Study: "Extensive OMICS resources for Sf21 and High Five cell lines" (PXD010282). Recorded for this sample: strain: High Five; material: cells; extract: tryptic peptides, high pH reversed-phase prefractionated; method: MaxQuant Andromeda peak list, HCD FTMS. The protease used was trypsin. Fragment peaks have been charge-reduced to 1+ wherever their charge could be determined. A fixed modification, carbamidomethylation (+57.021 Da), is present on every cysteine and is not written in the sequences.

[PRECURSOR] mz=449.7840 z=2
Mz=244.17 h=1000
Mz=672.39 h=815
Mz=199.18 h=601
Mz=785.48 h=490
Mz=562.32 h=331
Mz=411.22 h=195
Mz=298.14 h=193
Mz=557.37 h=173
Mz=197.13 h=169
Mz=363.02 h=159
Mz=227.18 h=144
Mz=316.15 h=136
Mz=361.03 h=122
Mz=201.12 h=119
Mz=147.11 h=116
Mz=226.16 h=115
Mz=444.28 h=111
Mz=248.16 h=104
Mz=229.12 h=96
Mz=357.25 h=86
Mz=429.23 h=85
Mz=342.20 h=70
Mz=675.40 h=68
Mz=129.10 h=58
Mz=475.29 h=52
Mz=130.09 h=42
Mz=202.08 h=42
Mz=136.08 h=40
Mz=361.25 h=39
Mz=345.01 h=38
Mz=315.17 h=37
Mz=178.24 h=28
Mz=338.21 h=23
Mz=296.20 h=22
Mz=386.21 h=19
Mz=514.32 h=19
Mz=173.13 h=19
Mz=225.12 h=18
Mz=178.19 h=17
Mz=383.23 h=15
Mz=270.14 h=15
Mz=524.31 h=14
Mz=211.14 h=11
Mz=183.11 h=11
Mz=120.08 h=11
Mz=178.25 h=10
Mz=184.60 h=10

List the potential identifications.
ILDISLPK, confident, 99%

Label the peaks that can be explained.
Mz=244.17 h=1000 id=y(2)
Mz=672.39 h=815 id=y(6)
Mz=199.18 h=601 id=a(2)
Mz=785.48 h=490 id=y(7)
Mz=562.32 h=331 id=none
Mz=411.22 h=195 id=none
Mz=298.14 h=193 id=internal-DIS-H2O
Mz=557.37 h=173 id=y(5)
Mz=197.13 h=169 id=none
Mz=363.02 h=159 id=none
Mz=227.18 h=144 id=b(2)
Mz=316.15 h=136 id=internal-DIS
Mz=361.03 h=122 id=none
Mz=201.12 h=119 id=internal-IS
Mz=147.11 h=116 id=y(1)
Mz=226.16 h=115 id=y(2)-H2O
Mz=444.28 h=111 id=y(4)
Mz=248.16 h=104 id=none
Mz=229.12 h=96 id=internal-LD
Mz=357.25 h=86 id=y(3)
Mz=429.23 h=85 id=internal-LDIS
Mz=342.20 h=70 id=b(3)
Mz=675.40 h=68 id=none
Mz=129.10 h=58 id=y(1)-H2O
Mz=475.29 h=52 id=none
Mz=130.09 h=42 id=y(1)-NH3
Mz=202.08 h=42 id=none
Mz=136.08 h=40 id=none
Mz=361.25 h=39 id=none
Mz=345.01 h=38 id=none
Mz=315.17 h=37 id=none
Mz=178.24 h=28 id=none
Mz=338.21 h=23 id=none
Mz=296.20 h=22 id=none
Mz=386.21 h=19 id=none
Mz=514.32 h=19 id=none
Mz=173.13 h=19 id=internal-IS-CO
Mz=225.12 h=18 id=none
Mz=178.19 h=17 id=none
Mz=383.23 h=15 id=none
Mz=270.14 h=15 id=none
Mz=524.31 h=14 id=b(5)-H2O
Mz=211.14 h=11 id=internal-LP
Mz=183.11 h=11 id=internal-IS-H2O
Mz=120.08 h=11 id=none
Mz=178.25 h=10 id=none
Mz=184.60 h=10 id=none

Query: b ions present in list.
b2 and b3.